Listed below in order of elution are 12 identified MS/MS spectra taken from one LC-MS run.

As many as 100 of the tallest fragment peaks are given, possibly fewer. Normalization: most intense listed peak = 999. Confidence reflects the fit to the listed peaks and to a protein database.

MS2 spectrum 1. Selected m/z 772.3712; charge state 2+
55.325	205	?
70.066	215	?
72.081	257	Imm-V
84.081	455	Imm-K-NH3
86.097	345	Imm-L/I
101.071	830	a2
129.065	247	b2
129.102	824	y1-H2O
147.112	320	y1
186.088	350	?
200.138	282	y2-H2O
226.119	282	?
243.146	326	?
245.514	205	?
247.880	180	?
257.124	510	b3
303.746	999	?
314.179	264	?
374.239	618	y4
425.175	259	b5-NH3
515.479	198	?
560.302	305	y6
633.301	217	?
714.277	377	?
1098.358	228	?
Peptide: AGQANIDGAADADGVAK (prob. 90%)
Precursor mass error: +0.3 ppm; Species: Fructobacillus tropaeoli

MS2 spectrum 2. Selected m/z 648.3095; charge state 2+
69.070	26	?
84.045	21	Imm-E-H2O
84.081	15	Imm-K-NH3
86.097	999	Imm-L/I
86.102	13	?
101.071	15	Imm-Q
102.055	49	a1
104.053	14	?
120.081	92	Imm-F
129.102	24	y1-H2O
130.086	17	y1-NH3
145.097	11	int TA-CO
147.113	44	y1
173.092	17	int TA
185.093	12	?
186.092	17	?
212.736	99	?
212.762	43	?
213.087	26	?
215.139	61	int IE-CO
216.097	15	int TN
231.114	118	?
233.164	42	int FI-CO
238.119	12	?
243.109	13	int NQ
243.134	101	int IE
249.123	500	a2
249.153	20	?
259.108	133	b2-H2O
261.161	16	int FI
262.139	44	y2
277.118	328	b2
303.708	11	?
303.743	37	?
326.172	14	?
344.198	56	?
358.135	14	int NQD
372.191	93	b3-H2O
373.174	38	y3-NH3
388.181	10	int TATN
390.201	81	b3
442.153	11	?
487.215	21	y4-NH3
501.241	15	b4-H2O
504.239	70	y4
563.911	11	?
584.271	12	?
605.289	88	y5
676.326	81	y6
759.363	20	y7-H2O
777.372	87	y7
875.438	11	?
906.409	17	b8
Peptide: EFIETATNQDK (prob. 99%)
Precursor mass error: +0.3 ppm

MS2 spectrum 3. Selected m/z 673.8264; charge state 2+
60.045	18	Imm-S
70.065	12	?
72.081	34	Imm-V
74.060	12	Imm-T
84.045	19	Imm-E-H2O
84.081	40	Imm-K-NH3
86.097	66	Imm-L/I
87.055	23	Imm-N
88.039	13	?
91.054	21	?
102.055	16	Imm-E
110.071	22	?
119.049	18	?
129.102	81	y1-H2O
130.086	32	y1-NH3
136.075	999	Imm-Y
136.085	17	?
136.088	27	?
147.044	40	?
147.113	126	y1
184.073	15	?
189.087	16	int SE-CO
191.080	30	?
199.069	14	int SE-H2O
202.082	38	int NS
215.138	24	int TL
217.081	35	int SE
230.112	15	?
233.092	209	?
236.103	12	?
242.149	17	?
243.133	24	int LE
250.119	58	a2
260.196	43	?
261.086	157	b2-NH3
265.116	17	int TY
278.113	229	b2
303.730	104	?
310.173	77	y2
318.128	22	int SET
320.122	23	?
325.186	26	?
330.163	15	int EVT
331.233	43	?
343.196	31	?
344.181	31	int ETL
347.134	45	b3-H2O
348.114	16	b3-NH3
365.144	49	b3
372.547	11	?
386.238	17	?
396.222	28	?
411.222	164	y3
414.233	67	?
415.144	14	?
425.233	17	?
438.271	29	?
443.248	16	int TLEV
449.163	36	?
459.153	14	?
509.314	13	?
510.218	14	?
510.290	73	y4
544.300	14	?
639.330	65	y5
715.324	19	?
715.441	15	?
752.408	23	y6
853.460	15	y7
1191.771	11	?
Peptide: YNSETLEVTYK (prob. 99%)
Precursor mass error: -1.4 ppm; Species: Fructobacillus tropaeoli

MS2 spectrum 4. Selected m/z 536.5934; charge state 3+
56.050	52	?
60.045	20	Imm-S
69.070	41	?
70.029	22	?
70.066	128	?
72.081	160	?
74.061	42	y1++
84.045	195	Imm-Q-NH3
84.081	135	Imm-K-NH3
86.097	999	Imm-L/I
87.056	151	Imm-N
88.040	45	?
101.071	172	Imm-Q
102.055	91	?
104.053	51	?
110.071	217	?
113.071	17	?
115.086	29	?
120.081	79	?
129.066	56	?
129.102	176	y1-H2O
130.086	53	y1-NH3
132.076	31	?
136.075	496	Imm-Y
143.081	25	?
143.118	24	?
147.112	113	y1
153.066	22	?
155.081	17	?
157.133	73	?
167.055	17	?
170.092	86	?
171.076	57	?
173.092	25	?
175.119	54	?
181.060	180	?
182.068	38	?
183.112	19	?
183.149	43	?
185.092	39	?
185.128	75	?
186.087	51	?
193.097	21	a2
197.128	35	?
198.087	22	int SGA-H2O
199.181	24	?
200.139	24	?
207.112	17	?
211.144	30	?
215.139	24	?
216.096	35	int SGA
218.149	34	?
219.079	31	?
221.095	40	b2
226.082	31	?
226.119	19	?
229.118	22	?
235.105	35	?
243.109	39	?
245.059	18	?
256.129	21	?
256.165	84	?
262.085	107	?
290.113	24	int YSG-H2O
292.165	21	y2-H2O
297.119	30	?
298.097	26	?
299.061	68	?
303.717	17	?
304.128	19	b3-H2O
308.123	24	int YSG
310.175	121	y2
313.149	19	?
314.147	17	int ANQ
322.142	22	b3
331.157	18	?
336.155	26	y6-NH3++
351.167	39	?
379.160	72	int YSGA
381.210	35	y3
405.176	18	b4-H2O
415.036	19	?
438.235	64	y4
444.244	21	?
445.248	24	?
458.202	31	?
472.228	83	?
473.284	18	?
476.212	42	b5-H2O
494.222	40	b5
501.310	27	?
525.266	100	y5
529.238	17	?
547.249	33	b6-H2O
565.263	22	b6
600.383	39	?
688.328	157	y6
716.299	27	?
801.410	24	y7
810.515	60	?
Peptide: YGTTAANQIYSGAYK (prob. 99%)
Precursor mass error: -2.7 ppm

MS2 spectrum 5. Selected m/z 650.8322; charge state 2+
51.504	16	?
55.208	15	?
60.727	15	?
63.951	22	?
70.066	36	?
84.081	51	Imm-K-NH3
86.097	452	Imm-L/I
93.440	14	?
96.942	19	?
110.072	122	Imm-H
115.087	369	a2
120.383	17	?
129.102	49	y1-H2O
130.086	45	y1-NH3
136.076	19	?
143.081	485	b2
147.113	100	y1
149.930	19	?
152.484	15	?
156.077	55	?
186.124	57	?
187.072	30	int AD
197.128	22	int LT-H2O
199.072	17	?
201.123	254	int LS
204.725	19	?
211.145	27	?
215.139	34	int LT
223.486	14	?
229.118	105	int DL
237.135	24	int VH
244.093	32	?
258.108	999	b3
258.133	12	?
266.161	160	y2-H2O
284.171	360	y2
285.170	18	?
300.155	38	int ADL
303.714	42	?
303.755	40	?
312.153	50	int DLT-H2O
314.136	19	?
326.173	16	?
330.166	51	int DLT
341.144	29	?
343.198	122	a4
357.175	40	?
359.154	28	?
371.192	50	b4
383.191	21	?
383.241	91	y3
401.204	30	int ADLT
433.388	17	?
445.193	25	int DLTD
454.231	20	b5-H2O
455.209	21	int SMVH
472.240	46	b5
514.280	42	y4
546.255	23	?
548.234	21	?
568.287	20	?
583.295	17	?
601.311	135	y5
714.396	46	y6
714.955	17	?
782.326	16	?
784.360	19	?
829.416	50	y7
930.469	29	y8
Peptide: AADLTDLSMVHK (prob. 99%)
Precursor mass error: +0.4 ppm

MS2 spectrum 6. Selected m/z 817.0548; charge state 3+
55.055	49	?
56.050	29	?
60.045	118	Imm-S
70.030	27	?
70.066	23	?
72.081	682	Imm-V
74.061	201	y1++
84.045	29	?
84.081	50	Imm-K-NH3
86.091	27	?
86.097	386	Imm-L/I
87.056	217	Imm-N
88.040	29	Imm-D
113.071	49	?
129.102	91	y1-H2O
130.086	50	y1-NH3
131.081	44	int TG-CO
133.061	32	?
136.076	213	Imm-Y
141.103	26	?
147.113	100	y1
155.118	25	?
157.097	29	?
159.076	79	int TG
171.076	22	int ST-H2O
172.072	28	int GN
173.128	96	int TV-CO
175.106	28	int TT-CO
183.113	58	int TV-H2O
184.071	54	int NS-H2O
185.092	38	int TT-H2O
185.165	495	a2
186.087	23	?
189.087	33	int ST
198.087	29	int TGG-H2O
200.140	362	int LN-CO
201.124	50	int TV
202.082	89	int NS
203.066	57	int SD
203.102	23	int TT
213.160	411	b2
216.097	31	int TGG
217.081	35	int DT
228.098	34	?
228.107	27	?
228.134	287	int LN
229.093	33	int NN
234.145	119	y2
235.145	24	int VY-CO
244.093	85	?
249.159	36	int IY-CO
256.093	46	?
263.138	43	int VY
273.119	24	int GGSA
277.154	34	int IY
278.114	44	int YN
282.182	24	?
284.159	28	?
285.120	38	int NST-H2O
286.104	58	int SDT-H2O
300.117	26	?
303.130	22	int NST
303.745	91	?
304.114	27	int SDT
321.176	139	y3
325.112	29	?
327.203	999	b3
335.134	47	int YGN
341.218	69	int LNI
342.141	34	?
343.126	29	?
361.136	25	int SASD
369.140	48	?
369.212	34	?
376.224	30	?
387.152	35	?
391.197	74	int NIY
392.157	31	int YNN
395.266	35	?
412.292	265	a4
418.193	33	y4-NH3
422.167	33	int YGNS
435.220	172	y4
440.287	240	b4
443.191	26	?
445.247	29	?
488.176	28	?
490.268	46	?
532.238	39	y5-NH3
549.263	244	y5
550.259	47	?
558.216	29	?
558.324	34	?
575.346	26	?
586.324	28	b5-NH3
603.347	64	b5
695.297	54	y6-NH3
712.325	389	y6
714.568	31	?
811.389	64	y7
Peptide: VLNIYGNSTGGSASDTTVYNNSSK (prob. 90%)
Precursor mass error: +0.9 ppm

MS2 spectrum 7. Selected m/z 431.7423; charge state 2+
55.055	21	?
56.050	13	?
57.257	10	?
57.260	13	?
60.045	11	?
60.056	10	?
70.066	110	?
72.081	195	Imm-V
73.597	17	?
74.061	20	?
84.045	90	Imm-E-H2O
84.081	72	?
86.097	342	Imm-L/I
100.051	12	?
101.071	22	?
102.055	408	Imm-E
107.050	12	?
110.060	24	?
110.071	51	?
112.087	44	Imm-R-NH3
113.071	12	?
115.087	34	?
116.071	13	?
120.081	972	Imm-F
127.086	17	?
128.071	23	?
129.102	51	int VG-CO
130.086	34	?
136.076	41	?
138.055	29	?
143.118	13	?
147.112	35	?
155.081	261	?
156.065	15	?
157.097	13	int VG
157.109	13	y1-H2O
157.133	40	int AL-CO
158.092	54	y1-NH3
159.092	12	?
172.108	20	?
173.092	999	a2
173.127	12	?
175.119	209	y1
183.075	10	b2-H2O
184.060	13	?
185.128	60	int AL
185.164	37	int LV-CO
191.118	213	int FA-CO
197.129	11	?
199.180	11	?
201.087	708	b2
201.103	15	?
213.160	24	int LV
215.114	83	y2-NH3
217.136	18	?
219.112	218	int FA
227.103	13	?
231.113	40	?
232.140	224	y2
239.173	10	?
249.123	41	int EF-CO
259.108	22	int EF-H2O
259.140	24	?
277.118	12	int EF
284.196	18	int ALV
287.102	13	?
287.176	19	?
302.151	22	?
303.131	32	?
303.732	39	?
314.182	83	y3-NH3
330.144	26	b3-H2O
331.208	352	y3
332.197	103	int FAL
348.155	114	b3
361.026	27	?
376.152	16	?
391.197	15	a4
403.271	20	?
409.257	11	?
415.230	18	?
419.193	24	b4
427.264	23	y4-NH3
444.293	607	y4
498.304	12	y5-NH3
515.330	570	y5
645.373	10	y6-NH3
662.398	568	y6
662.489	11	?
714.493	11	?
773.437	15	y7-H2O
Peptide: AEFALVGR (prob. 99%)
Precursor mass error: -0.9 ppm; Species: Fructobacillus tropaeoli

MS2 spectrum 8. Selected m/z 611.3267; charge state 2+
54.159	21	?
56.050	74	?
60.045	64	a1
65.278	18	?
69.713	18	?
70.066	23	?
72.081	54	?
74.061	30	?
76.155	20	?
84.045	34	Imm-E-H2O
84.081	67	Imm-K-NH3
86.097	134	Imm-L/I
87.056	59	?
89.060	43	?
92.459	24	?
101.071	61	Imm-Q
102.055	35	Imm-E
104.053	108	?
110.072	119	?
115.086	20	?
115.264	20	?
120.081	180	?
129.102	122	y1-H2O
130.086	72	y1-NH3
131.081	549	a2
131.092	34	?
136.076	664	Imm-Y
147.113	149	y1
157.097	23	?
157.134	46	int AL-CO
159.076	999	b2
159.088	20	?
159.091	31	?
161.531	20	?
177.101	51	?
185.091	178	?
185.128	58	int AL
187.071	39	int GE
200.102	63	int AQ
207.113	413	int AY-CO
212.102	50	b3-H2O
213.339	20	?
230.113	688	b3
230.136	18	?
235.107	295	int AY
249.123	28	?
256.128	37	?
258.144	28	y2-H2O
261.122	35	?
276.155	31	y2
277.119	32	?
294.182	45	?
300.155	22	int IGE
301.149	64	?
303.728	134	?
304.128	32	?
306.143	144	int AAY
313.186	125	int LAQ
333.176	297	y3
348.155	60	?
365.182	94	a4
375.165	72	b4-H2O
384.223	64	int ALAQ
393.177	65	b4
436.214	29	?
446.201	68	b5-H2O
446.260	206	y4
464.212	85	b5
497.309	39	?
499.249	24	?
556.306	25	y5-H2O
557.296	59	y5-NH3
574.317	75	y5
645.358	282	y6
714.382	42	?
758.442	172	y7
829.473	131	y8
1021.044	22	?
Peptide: SAAYALAQIGEK (prob. 99%)
Precursor mass error: -1.0 ppm; Species: Fructobacillus tropaeoli

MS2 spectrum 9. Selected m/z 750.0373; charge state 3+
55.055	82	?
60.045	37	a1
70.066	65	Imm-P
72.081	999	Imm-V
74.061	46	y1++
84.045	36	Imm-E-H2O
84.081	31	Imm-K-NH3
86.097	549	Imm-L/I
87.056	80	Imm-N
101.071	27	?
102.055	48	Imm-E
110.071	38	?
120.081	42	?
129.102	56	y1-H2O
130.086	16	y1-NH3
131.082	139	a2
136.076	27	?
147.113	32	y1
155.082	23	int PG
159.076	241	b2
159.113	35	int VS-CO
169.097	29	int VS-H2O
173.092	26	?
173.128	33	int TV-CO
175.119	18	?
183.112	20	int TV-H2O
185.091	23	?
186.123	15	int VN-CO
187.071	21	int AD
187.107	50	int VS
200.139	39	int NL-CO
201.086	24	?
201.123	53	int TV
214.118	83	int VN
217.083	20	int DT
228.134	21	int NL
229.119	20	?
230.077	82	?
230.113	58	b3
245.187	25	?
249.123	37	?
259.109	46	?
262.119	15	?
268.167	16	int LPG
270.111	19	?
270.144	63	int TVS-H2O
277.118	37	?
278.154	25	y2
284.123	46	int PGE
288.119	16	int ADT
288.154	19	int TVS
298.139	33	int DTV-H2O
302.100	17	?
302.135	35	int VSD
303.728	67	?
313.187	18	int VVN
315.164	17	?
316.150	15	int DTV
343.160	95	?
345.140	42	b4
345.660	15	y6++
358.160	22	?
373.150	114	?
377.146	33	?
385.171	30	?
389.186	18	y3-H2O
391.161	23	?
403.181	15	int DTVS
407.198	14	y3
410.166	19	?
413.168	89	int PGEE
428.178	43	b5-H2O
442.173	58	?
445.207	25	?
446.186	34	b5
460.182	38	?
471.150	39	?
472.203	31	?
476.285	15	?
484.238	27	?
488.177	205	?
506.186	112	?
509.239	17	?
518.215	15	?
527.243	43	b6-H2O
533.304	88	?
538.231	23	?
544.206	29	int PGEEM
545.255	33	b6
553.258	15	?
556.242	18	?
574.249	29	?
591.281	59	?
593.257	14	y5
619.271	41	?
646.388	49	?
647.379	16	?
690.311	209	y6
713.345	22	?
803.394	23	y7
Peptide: SAADTVSDVTVSVVNLPGEEMK (prob. 99%)
Precursor mass error: -1.8 ppm; Species: Fructobacillus tropaeoli

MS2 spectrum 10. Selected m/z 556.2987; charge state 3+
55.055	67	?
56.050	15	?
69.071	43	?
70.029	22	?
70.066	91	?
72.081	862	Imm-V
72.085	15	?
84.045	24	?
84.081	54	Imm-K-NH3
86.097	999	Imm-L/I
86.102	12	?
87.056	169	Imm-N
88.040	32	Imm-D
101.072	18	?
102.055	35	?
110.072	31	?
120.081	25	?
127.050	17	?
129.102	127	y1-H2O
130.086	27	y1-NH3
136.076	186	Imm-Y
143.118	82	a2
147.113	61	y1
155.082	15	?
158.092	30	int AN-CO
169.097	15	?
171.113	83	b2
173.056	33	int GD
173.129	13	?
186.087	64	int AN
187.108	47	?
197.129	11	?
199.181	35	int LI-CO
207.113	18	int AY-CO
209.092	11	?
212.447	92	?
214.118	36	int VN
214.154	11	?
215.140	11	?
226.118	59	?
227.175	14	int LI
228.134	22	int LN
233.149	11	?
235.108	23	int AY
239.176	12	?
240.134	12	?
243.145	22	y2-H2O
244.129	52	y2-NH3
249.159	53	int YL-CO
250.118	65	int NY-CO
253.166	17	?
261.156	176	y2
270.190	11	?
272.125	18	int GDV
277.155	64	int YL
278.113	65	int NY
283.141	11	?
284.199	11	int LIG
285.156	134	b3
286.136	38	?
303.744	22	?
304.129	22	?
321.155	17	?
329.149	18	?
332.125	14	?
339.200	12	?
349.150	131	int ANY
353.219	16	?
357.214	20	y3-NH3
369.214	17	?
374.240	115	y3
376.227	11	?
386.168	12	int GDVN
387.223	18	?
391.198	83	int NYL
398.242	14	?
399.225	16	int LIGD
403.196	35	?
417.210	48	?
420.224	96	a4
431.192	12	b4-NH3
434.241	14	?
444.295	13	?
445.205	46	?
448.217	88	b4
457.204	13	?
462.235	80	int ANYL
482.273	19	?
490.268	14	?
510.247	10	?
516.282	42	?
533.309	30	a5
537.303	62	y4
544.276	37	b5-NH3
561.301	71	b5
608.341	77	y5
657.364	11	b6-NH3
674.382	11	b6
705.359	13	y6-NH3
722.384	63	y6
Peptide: VANYLIGDVNAYLNK (prob. 99%)
Precursor mass error: +1.0 ppm; Species: Fructobacillus tropaeoli

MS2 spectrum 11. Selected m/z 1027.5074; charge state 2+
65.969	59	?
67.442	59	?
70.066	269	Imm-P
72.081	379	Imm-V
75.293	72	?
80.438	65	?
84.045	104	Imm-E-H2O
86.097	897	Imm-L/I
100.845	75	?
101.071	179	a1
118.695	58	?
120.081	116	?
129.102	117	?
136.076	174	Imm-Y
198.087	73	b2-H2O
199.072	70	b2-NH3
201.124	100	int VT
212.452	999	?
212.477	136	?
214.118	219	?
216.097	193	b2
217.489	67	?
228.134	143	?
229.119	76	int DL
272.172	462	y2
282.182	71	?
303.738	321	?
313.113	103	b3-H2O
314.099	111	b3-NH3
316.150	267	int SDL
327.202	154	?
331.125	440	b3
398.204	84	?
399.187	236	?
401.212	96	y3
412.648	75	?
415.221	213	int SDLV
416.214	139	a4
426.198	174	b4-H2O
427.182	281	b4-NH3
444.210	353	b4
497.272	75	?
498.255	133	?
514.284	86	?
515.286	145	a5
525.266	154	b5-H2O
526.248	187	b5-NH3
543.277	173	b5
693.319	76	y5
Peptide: QSDLVVTVGYDAIEYEPR (prob. 90%)
Precursor mass error: -0.1 ppm

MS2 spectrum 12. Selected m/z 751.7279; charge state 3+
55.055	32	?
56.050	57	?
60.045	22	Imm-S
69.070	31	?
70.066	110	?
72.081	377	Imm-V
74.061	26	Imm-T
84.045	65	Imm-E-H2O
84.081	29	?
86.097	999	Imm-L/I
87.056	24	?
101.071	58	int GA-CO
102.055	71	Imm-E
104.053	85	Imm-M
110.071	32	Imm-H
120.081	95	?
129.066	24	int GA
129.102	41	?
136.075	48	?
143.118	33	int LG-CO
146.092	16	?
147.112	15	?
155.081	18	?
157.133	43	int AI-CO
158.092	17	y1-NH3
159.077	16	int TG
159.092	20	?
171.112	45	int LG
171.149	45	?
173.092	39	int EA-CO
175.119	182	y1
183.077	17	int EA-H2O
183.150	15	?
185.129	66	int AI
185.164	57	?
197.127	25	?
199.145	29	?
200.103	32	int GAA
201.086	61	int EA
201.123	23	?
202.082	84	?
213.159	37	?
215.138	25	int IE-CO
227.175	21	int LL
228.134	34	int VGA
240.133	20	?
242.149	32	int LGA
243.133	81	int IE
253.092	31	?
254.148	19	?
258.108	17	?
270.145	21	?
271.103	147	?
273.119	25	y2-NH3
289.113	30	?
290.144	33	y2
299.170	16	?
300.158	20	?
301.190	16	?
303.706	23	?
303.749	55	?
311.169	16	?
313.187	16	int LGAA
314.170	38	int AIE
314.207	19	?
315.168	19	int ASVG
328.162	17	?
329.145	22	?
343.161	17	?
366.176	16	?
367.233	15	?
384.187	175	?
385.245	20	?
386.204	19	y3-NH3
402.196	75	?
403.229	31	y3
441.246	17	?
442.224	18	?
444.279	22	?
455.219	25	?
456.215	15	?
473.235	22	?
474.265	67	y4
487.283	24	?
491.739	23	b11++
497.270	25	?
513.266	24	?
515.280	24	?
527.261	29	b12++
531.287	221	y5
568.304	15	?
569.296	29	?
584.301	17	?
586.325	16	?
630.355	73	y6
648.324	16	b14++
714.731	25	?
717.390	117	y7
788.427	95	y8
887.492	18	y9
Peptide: GM[Oxidation]TGHLLGAAGAIEAVASVGAIDR (prob. 98%)
Precursor mass error: +1.6 ppm

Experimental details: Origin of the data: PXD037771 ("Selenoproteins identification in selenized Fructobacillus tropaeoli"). In terms of species, the sample is from Fructobacillus tropaeoli. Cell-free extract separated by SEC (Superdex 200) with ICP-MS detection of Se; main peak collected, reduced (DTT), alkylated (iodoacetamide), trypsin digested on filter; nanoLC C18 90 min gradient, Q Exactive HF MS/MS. Experimental condition: strain: CRL 2034; material: cell-free extract; medium: MRSf; time: 24 h growth; extract: size-exclusion chromatography selenium peak fraction, trypsin digest. Protease: trypsin. The spectra come from Q Exactive HF, and fragmentation was by HCD.